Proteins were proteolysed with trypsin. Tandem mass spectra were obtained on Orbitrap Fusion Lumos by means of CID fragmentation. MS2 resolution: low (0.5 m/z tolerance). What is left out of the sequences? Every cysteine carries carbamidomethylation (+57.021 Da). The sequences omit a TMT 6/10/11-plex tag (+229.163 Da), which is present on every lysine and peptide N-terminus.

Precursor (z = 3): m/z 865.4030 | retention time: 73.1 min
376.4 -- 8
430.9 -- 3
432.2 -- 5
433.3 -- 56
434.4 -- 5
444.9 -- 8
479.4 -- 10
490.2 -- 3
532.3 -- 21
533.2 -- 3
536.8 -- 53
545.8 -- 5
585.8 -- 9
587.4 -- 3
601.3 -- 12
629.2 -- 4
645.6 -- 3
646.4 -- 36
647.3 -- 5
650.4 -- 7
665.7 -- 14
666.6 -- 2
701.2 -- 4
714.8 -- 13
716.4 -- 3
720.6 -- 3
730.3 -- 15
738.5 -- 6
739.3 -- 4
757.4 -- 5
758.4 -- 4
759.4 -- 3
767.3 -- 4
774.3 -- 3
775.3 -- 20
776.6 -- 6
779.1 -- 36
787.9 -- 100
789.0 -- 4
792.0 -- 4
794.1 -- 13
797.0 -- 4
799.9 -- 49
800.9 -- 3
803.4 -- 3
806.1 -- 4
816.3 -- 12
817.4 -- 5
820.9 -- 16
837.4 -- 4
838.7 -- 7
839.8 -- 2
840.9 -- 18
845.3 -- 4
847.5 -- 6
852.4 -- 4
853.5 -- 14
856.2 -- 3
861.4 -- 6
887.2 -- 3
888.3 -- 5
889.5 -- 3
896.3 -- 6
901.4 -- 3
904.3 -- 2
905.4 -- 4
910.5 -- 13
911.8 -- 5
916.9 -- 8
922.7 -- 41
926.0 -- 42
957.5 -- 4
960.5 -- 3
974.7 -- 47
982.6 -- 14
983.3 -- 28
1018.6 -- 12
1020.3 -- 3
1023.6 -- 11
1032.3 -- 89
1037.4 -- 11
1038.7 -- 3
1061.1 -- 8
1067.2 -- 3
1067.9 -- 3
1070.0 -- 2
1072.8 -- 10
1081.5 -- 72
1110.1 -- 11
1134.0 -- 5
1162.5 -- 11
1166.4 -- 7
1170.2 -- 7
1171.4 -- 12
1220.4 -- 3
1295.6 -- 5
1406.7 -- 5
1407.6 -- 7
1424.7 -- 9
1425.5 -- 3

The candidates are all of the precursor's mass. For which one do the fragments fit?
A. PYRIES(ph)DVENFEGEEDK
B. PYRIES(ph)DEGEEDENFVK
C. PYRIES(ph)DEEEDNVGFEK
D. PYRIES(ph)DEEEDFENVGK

D fits best.

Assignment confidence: 0.99
Fragment assignments: 376.4: y1 | 433.3: y2 | 434.4: y2 M+1 | 444.9: b5^2 | 479.4: b6-H3PO4^2 | 490.2: b2 | 532.3: y3 | 533.2: y3 M+1 | 536.8: b7-H3PO4^2 | 585.8: b7^2 | 601.3: b8-H3PO4^2 | 646.4: y4 or b3 | 650.4: b8^2 | 665.7: b9-H3PO4^2 | 714.8: b9^2 | 730.3: b10-H3PO4^2 | 757.4: y5-H2O | 775.3: y5 | 779.1: b10^2 | 787.9: b11-H3PO4^2 | 861.4: b12-H3PO4^2 | 905.4: y6-NH3 | 910.5: b12^2 | 922.7: y6 | 926.0: b13-H3PO4^2 or y14-H3PO4^2 | 957.5: b6-H3PO4 | 974.7: b13^2 or y14^2 | 983.3: b14-H3PO4^2 | 1032.3: b14^2 or b15-H3PO4^2 | 1037.4: y7 or b6-H2O | 1061.1: b16-H3PO4^2 | 1081.5: b15^2 | 1110.1: b16^2 | 1295.6: y9 | 1406.7: y10-H2O | 1424.7: y10 | 1425.5: y10 M+1